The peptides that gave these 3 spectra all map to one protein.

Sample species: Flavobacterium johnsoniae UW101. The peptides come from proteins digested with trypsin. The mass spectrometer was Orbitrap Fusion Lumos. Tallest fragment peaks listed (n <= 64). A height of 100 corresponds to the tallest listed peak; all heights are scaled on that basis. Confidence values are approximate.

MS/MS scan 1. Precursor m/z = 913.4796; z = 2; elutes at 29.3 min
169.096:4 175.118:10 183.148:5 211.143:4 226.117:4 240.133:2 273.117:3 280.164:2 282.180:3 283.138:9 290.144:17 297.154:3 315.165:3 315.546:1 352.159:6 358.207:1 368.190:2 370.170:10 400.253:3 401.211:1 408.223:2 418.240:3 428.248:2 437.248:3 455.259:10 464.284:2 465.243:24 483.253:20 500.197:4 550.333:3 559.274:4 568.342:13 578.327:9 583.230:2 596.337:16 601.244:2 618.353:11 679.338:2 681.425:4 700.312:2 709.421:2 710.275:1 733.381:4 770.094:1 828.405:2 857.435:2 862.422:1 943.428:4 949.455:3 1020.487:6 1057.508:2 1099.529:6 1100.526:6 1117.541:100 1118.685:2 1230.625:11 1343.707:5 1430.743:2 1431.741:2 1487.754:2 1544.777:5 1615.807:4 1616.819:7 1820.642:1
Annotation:
int. PA	169.096
y1+	175.118
a2+	183.148
b2+	211.143
int. PAG	226.117
y2-NH3+	273.117
b3+	282.180
int. PAGG	283.138
y2+	290.144
int. GGSL	315.165
int. PAGGS	370.170
y3-NH3+	401.211
y3+	418.240
a6+	455.259
b6-H2O+	465.243
b6+	483.253
int. PASED	500.197
y10++	559.274
a7+	568.342
b7-H2O+	578.327
b7+	596.337
int. PASEDT	601.244
y5+	618.353
a8+	681.425
b8+	709.421
y6+	733.381
y7+	862.422
y8+	949.455
y9+	1020.487
y10-H2O+	1099.529
y10-H2O+ isotope	1100.526
y10+	1117.541
y11+	1230.625
y12+	1343.707
y13+	1430.743
y13+ isotope	1431.741
y14+	1487.754
y15+	1544.777
y16+	1615.807
y16+ isotope	1616.819
Possible identities:
  IPAGGSLIPASEDTVKN(deam)R - confident, 98%

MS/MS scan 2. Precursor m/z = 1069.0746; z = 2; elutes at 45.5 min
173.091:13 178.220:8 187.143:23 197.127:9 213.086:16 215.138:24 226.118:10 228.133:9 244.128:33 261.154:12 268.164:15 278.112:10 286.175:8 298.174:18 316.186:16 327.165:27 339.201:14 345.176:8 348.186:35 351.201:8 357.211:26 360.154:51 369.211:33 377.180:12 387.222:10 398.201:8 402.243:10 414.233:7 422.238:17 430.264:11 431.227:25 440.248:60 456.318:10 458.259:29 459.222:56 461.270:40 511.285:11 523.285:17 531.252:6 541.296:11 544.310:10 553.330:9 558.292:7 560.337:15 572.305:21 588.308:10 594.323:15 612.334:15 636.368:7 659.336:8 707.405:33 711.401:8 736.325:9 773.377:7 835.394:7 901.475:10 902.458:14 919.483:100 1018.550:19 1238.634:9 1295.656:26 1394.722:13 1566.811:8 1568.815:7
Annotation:
int. TA	173.091
a2+	187.143
b2-H2O+	197.127
int. PD	213.086
b2+	215.138
int. AVG	228.133
y2-NH3+	244.128
y2+	261.154
int. ITA-H2O	268.164
int. GGY	278.112
int. ITA	286.175
b3-H2O+	298.174
b3+	316.186
y3+	348.186
int. ITAA	357.211
int. PDF	360.154
b4-H2O+	369.211
int. VGGY	377.180
b4+	387.222
int. VLSN	414.233
a5+	430.264
b5-H2O+	440.248
b5+	458.259
int. VPDF	459.222
y4+	461.270
b6-H2O+	553.330
y5+	560.337
int. PDFVL	572.305
int. PDFVLS	659.336
y6+	707.405
y8-H2O+	901.475
y8-NH3+	902.458
y8+	919.483
y9+	1018.550
y11+	1238.634
y12+	1295.656
y13+	1394.722
y15+	1566.811
Possible identities:
  TITAAITAVGGYVPDFVLSNK - confident, 99%

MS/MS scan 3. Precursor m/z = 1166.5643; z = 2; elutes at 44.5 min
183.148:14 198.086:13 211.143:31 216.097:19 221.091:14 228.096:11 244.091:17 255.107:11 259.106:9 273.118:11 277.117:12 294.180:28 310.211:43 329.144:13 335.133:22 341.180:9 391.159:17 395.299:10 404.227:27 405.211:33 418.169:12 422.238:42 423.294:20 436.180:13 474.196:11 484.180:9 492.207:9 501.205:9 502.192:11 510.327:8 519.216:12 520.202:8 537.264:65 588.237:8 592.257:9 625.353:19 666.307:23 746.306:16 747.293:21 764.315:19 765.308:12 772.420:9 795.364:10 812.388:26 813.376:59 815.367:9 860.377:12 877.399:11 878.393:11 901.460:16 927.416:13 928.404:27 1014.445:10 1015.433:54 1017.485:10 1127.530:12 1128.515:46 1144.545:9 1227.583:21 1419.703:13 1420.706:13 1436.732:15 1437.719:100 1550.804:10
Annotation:
int. LP-CO	183.148
int. NT-H2O	198.086
int. LP	211.143
int. NT	216.097
b2+	221.091
int. N(deam)Q	244.091
int. GNT-H2O	255.107
int. FE-H2O	259.106
int. GNT	273.118
int. FE	277.117
y2+	294.180
int. PLV	310.211
b3+	335.133
int. N(deam)QF	391.159
y3-H2O+	404.227
y3-NH3+	405.211
b4-H2O+	418.169
y3+	422.238
int. LPLV	423.294
b4+	436.180
int. PLVLS	510.327
b5-H2O+	519.216
b5-NH3+	520.202
y4+	537.264
int. PLVLSD	625.353
y5+	666.307
b8-H2O+	764.315
b8-NH3+	765.308
y6-H2O+	795.364
y6+	813.376
b9-H2O+	877.399
b9-NH3+	878.393
y7+	928.404
y8+	1015.433
y9+	1128.515
y10+	1227.583
y12-H2O+	1419.703
y12-H2O+ isotope	1420.706
y12+	1437.719
y13+	1550.804
Possible identities:
  YGNTTSGTLPLVLSDFEN(deam)QFK - confident, 99%

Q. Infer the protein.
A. Beta-ketoacyl-[acyl-carrier-protein] synthase III (fabH, A5FM89).

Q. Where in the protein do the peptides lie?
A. TITAAITAVGGYVPDFVLSNK (3-23), IPAGGSLIPASEDTVKNR (196-213), YGNTTSGTLPLVLSDFENQFK (284-304).

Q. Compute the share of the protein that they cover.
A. The sequence coverage is 60 of 332 residues, equal to 18%.